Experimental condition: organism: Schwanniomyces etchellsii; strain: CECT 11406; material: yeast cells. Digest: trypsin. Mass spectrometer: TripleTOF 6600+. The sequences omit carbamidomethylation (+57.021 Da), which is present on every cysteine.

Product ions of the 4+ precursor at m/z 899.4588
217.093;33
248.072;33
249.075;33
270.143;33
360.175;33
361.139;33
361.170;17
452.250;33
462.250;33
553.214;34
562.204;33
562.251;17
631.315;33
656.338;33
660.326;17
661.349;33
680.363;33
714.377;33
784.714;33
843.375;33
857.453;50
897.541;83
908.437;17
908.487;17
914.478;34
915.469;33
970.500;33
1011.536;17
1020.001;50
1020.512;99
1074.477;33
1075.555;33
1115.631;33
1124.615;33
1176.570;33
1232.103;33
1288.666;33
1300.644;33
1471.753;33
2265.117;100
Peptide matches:
  SCLISLQSLLQSPEPNDPQDAEVAKHYLSNLK | 0.60
Explained peaks:
  248.072 b2
  656.338 b6-H2O
  784.714 y21^3
  857.453 y7-NH3
  914.478 y16^2
  1020.001 y18^2
  1020.512 y18^2 13C
  1115.631 b10
  1176.570 y21^2
  1232.103 y22-NH3^2
  2265.117 y20